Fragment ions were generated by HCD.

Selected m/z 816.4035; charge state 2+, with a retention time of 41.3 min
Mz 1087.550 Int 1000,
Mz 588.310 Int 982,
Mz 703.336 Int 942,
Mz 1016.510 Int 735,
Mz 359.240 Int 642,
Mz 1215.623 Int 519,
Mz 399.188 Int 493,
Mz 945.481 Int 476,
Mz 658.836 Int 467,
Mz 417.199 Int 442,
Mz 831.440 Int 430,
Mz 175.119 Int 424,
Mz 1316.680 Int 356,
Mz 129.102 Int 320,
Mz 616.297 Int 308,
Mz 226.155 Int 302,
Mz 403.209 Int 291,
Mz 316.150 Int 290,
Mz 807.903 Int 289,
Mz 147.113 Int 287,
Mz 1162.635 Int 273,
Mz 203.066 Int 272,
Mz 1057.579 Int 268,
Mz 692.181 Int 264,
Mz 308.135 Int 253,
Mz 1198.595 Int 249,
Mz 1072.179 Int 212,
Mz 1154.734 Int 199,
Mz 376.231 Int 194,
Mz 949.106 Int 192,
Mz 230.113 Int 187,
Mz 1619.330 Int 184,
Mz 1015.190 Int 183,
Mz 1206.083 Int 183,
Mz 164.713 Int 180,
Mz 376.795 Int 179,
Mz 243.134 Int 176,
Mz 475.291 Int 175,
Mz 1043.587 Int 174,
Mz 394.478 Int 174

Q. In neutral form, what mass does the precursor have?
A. Subtract 1.00728 from the m/z and multiply the result by 2: 1630.792 Da.

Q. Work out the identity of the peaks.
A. 175.119 = y1 | 359.240 = y3 | 588.310 = y5 | 703.336 = y6 | 831.440 = y7 | 945.481 = y8 | 1016.510 = y9 | 1087.550 = y10 | 1215.623 = y11 | 1316.680 = y12 | 658.836 = y12^2 | 203.066 = b2 | 316.150 = b3 | 417.199 = b4 | 616.297 = b6 | 1198.595 = y11-17 | 399.188 = b4-18 | 807.903 = parent-17^2 | 230.113 = int TQ

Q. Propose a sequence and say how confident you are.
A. SDLTQAANKN[+0.9840]NDALR, 98%

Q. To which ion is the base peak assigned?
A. The annotation at m/z 1087.550 is y10, which stands for the last 10 residues (AANKNNDALR), charge 1+.

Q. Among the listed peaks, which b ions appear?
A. b2, b3, b4 and b6.